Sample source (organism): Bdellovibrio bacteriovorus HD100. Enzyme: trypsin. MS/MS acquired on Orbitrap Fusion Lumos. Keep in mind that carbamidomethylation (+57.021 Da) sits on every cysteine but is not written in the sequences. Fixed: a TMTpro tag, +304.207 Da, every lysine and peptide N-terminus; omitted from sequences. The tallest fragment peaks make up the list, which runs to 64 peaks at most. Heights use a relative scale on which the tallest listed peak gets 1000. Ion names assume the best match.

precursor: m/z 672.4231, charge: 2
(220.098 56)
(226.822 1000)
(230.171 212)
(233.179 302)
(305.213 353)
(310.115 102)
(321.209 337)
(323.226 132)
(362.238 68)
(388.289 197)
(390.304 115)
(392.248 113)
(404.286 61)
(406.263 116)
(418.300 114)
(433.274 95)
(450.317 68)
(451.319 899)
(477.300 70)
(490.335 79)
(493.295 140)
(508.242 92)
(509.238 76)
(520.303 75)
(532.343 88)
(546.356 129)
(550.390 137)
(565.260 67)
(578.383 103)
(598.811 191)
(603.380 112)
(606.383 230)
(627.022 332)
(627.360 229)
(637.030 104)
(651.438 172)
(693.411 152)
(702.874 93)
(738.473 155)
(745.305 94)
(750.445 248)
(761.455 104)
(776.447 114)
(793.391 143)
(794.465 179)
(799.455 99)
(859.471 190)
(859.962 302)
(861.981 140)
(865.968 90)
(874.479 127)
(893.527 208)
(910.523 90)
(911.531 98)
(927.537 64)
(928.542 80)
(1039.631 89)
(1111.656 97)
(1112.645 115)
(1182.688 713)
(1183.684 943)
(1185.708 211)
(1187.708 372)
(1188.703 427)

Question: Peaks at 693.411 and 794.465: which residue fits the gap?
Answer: The spacing comes out at 101.054. That corresponds to threonine (T), residue mass 101.048.

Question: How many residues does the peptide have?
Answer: Peptide length = 7 residues.

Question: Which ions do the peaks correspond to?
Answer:
| m/z | ion |
|---|---|
| 451.319 | y1 +K |
| 550.390 | y2 +V |
| 651.438 | y3 +T |
| 738.473 | y4 +S |
| 392.248 | b1 +S |
| 493.295 | b2 +T |
| 606.383 | b3 +L |
| 693.411 | b4 +S |
| 794.465 | b5 +T |
| 893.527 | b6 +V |
| 776.447 | b5-H2O |
| 578.383 | a3 |
| 305.213 | tag ion |

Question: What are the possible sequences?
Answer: STLSTVK, 0.99

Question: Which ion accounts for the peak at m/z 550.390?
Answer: m/z 550.390 is identified as y2, representing the last 2 residues (VK), charge 1+.

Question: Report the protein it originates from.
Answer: Lipoprotein (Bd3634, Q6MHB6), residues 540 to 546.

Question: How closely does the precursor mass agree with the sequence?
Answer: 0.0 ppm, based on a calculated m/z of 672.4231.